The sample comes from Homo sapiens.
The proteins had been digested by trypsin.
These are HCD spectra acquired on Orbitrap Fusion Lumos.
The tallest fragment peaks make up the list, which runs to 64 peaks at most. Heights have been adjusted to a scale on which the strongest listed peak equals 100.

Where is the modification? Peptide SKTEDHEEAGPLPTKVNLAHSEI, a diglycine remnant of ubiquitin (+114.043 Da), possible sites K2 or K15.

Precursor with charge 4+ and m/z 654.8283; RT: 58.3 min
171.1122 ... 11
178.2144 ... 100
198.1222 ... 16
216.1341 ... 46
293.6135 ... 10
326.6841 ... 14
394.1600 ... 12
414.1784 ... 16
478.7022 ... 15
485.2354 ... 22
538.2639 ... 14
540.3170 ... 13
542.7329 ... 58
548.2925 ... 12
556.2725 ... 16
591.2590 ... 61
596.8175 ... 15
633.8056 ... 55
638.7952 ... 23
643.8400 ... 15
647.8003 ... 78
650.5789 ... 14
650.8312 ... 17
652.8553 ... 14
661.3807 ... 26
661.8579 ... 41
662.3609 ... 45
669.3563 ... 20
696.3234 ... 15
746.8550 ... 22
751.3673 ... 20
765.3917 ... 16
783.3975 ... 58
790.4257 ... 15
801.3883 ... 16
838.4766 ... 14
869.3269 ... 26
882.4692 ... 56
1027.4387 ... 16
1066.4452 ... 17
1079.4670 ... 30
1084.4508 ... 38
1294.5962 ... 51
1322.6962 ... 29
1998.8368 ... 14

The modification is on K15: SKTEDHEEAGPLPTK[+114.0429]VNLAHSEI. The observation of b10++ at 542.7329, b11++ at 591.2590 and b12++ at 647.8003 is consistent with K15 and inconsistent with K2.

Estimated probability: 0.99
Peak assignments:
198.1222 → b2-H2O
216.1341 → b2
414.1784 → b7++
478.7022 → b8++
485.2354 → y4
538.2639 → y5-H2O
540.3170 → PTK[+114.0429]V internal
542.7329 → b10++
556.2725 → y5
591.2590 → b11++
638.7952 → b12-H2O++
647.8003 → b12++
650.5789 → precursor-NH3++++
650.8312 → precursor-NH3++++ M+1
652.8553 → y11-H2O++
661.8579 → y11++
662.3609 → y11++ M+1
669.3563 → y6
696.3234 → b13++
746.8550 → b14++
765.3917 → y7-H2O
783.3975 → y7
882.4692 → y8
1027.4387 → b9
1066.4452 → b10-H2O
1084.4508 → b10
1294.5962 → b12
1322.6962 → y11